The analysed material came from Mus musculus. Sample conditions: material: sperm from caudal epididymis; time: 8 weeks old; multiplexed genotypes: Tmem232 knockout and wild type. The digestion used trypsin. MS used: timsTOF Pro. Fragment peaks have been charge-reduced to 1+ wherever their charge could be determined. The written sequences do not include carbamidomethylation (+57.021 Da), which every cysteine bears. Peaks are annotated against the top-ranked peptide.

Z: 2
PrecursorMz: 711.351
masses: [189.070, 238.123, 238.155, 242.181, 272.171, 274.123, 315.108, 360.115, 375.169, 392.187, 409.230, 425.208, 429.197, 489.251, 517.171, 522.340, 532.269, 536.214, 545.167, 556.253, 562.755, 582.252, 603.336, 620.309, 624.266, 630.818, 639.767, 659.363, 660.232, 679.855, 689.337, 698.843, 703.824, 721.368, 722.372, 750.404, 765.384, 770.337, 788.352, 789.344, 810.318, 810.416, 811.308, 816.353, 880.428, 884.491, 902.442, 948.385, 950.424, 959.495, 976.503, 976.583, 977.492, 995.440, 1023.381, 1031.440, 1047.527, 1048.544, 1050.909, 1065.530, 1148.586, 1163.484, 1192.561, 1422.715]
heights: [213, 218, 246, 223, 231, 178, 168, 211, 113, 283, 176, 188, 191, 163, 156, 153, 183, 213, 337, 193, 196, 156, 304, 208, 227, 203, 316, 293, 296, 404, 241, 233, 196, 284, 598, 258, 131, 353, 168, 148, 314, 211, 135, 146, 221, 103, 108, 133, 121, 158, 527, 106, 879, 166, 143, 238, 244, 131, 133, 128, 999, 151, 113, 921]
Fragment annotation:
- y2 +PR, 272.171
- y3 +H, 409.230
- y6 +PSQ, 721.368
- y9 +PSA, 976.503
- y10 +A, 1047.527
- y11 +T, 1148.586
- b2 +LC, 274.123
- b3 +T, 375.169
Sequences that fit:
#1 LCTAPSAPSQHPR 99%
Modified residues: only the fixed ones
Formula: C59H96N20O19S
Bonds covered: 6 of 12
Protein match: GTP-binding protein REM 1 (Rem1, O35929)
Neutral mass: 1420.687 Da
Stretches of unproven order: L1-C2, P5-A7, P8-Q10, P12-R13